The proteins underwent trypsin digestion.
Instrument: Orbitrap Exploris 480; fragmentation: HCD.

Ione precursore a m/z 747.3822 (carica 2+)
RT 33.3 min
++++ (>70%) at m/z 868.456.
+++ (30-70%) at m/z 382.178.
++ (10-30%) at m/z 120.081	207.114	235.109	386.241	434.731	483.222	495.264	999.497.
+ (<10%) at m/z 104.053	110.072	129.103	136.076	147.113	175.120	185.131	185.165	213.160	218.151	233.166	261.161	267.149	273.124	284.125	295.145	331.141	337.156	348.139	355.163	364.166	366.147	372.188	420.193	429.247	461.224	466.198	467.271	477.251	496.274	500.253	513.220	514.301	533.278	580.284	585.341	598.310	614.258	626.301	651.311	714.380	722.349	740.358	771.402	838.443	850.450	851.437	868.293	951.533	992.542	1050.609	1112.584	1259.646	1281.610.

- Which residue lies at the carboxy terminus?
  Lysine, symbol K.

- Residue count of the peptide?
  Length: 14 residues.

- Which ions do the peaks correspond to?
  104.05	imm(M)
120.08	imm(F)
129.10	y1-18
147.11	y1
207.11	a2
218.15	y2
233.17	internal FL-28
235.11	b2
261.16	internal FL
267.15	internal FF-28
284.13	internal PGE
295.15	internal FF
355.16	internal PGEA
364.17	b3-18
382.18	b3
386.24	y4
434.73	y9^2
477.25	b4-18
483.22	internal PGEAQ
495.26	b4
500.25	y10^2
514.30	y5
585.34	y6
598.31	a5
626.30	b5
714.38	y7
771.40	y8
850.45	y9-18
851.44	y9-17
868.46	y9
999.50	y10
1112.58	y11
1259.65	y12

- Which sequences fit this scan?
  SFFLMPGEAQPAAK (prob. 0.99)

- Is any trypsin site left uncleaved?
  None present.